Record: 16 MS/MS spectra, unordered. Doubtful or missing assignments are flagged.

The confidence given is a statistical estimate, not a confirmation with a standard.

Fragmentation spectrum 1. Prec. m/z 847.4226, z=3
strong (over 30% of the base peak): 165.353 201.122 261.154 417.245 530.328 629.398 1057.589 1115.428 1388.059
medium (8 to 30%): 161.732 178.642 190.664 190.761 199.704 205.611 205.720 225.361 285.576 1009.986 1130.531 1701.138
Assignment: no peptide assigned

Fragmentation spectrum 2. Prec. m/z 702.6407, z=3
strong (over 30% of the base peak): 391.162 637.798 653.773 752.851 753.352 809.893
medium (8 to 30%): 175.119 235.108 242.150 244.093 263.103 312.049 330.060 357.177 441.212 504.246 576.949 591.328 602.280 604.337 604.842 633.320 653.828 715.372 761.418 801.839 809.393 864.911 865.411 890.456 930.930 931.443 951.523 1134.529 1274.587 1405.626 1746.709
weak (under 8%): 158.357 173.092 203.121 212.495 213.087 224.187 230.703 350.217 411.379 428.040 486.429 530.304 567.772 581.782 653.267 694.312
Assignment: FDQLVMAS(ph)DEEKTEVER [0.99]
Explained peaks: 175.119 y1; 235.108 a2; 242.150 int QL; 244.093 int DQ; 263.103 b2; 357.177 int DQL; 391.162 b3; 504.246 b4; 567.772 y9++; 602.280 y10-H3PO4++; 633.320 y5; 637.798 y11-H3PO4++; 752.851 y13-H3PO4++; 753.352 y13-H3PO4++ 13C; 761.418 y6; 801.839 y13++; 809.393 y14-H3PO4++; 809.893 y14-H3PO4++ 13C; 890.456 y7; 930.930 y16-H3PO4++; 931.443 y16-H3PO4++ 13C; 1134.529 y9; 1274.587 y11-H3PO4; 1405.626 y12-H3PO4

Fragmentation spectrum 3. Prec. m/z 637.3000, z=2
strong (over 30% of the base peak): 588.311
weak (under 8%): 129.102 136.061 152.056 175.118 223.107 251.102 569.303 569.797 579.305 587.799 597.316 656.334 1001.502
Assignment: unidentified

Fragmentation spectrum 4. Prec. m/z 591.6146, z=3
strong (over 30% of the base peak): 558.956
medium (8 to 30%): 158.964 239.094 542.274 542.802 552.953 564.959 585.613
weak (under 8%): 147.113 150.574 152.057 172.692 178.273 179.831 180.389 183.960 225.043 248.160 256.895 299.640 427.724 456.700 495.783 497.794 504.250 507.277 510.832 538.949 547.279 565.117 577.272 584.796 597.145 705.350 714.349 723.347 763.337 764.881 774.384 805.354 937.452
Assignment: not identified

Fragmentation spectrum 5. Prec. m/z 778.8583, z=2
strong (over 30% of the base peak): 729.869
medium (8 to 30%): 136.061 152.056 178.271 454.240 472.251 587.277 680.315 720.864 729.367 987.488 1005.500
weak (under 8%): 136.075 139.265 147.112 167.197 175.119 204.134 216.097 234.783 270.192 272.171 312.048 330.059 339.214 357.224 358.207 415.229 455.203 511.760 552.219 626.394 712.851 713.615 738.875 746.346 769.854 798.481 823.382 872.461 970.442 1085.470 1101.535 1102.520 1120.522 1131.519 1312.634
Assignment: unassigned

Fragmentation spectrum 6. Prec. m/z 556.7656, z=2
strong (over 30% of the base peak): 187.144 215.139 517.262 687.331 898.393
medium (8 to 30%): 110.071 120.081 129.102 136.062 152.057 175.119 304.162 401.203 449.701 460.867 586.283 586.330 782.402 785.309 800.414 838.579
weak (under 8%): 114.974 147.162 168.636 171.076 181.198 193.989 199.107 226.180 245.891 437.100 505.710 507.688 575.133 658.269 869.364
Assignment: not identified

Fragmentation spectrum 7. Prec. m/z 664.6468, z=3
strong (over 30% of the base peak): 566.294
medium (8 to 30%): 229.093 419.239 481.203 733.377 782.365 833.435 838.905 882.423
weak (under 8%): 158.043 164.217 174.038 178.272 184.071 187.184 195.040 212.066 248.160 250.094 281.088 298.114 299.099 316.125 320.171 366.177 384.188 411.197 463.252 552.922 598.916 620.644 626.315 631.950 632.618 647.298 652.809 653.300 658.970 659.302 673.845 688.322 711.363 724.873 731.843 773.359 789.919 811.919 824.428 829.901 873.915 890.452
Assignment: unknown

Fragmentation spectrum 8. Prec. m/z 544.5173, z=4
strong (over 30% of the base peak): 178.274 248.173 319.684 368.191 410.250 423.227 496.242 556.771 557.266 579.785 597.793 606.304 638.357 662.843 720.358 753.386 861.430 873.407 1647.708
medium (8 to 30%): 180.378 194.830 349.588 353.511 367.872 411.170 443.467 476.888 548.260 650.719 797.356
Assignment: no reliable match

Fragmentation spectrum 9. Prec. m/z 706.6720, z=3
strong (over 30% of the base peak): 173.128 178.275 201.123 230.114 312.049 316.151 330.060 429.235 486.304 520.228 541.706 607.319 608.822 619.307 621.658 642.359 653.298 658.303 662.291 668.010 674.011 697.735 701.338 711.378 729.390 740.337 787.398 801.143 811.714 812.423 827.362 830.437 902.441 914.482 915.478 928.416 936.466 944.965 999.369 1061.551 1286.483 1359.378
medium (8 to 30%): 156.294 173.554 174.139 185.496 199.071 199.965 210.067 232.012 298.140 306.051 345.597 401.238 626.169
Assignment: LSDIKLEDFETSSS(ph)PNKK [0.95]
Explained peaks: 173.128 a2; 201.123 b2; 298.140 b3-H2O; 316.151 b3; 401.238 a4; 429.235 b4; 486.304 y4; 520.228 y9-H2O++; 642.359 y6-H3PO4; 653.298 y5; 674.011 precursor-H3PO4+++; 729.390 y7-H3PO4; 740.337 y6; 827.362 y7; 830.437 y8-H3PO4; 914.482 b8; 915.478 b8 13C; 928.416 y8; 1061.551 b9

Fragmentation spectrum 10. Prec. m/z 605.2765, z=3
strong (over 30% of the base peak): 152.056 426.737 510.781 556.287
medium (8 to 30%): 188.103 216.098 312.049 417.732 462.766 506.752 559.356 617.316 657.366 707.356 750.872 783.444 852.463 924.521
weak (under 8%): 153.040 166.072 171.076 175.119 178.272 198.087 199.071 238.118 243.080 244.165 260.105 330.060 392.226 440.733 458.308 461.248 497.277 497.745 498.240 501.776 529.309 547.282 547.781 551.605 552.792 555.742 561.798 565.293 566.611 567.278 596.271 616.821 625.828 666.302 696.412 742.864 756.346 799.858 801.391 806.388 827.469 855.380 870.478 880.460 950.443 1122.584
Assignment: NTSYQES(ph)PGLQERPK [0.99]
Explained peaks: 188.103 a2; 198.087 b2-H2O; 199.071 b2-NH3; 216.098 b2; 244.165 y2; 462.766 y8++; 497.277 y9-H3PO4++; 529.309 y4; 561.798 y10-H3PO4++; 625.828 y11-H3PO4++; 657.366 y5; 666.302 y11-NH3++; 707.356 y12-H3PO4++; 750.872 y13-H3PO4++; 756.346 y12++; 799.858 y13++; 801.391 y14-H3PO4++; 827.469 y7; 924.521 y8; 1122.584 y10-H3PO4

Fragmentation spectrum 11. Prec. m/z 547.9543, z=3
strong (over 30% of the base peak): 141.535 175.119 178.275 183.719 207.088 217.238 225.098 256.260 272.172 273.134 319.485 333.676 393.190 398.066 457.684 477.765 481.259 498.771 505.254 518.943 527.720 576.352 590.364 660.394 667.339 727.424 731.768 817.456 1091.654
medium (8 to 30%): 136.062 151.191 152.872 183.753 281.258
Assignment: unidentified

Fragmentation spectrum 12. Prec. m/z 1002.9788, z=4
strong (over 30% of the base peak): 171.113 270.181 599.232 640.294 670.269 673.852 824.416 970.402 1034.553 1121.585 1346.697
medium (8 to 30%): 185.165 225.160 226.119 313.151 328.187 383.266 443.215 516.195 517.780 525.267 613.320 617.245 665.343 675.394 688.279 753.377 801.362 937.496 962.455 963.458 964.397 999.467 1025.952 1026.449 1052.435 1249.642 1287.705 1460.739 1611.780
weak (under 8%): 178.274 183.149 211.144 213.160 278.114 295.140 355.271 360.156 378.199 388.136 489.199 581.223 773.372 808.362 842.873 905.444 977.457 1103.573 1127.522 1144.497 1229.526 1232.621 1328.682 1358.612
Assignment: no confident match

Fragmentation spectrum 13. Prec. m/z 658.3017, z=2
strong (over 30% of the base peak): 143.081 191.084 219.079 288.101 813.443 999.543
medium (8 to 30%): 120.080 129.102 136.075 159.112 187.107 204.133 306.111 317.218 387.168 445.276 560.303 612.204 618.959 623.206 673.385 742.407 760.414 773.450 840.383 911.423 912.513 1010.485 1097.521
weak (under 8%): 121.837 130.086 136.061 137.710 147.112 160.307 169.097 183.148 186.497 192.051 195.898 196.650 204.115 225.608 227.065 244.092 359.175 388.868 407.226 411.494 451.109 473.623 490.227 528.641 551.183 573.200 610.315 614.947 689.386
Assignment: SMSVAS(ph)LDQLGK [0.99]
Explained peaks: 129.102 y1-H2O; 130.086 y1-NH3; 147.112 y1; 187.107 y2-NH3; 191.084 a2; 204.133 y2; 219.079 b2; 244.092 int DQ; 288.101 b3-H2O; 306.111 b3; 317.218 y3; 387.168 b4-H2O; 407.226 y8-H3PO4++; 445.276 y4; 560.303 y5; 673.385 y6; 742.407 y7-H3PO4; 813.443 y8-H3PO4; 840.383 y7; 911.423 y8; 912.513 y9-H3PO4; 999.543 y10-H3PO4; 1010.485 y9; 1097.521 y10

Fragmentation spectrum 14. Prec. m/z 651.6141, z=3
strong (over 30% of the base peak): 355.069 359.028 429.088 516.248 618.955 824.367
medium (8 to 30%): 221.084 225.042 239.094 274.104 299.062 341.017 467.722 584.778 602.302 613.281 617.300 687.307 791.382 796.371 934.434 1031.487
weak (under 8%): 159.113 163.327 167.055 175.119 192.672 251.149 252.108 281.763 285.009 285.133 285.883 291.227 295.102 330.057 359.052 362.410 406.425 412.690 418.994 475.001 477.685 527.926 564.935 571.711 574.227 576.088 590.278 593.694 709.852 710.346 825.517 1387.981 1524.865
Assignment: SGEYHLHPPGYTTNGS(ph)R [0.45] or SGEYHLHPPGYTT(ph)NGSR [0.30] or SGEYHLHPPGYT(ph)TNGSR [0.20]
Explained peaks for the first candidate: 175.119 y1; 274.104 b3; 412.690 b7++; 467.722 y9-H3PO4++; 516.248 y5-H3PO4; 574.227 b5; 584.778 y11-H3PO4++; 617.300 y6-H3PO4; 618.955 precursor-H3PO4+++; 687.307 b6; 709.852 y13-H3PO4++; 710.346 y13-H3PO4++ 13C; 791.382 y14-H3PO4++; 796.371 a7; 824.367 b7; 934.434 y9-H3PO4; 1031.487 y10-H3PO4

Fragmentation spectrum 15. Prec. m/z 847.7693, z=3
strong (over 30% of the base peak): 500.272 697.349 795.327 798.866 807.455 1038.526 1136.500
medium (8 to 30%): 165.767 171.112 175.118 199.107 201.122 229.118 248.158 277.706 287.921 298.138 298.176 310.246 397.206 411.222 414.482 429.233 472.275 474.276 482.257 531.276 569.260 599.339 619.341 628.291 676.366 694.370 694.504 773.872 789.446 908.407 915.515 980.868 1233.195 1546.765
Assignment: no reliable match

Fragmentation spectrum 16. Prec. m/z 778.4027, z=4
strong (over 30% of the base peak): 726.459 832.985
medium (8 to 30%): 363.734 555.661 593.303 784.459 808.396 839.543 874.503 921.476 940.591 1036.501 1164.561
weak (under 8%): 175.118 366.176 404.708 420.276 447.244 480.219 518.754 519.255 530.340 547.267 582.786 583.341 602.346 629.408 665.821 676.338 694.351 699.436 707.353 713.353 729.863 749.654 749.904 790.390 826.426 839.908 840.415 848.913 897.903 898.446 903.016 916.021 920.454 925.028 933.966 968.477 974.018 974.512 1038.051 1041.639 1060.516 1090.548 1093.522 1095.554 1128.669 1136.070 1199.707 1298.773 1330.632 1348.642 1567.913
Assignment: VEHNITNIDGATT(ph)PPTAVASTTIPVNIKR [0.95]
Explained peaks: 175.118 y1; 363.734 y6++; 366.176 b3; 420.276 y7++; 480.219 b4; 518.754 b9++; 519.255 b9++ 13C; 530.340 y4; 547.267 b10++; 555.661 y16+++; 582.786 b11++; 593.303 b5; 629.408 y5; 676.338 b6-H2O; 694.351 b6; 726.459 y6; 784.459 y15++; 808.396 b7; 832.985 y16++; 839.543 y7; 874.503 y17-H3PO4++; 897.903 b17-H2O++; 921.476 b8; 925.028 y18-H3PO4++; 940.591 y8; 974.018 y18++; 974.512 y18++ 13C; 1036.501 b9; 1038.051 y20++; 1041.639 y9; 1093.522 b10; 1095.554 y21++; 1128.669 y10; 1164.561 b11; 1199.707 y11; 1298.773 y12; 1348.642 b13-H3PO4; 1567.913 y15

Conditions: The study covers Saccharomyces cerevisiae and Homo sapiens. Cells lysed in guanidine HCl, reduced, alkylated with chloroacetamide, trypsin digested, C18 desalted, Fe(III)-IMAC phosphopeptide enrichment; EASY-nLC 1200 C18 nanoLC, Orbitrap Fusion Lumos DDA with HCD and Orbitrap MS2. MS/MS acquired on Orbitrap Fusion Lumos.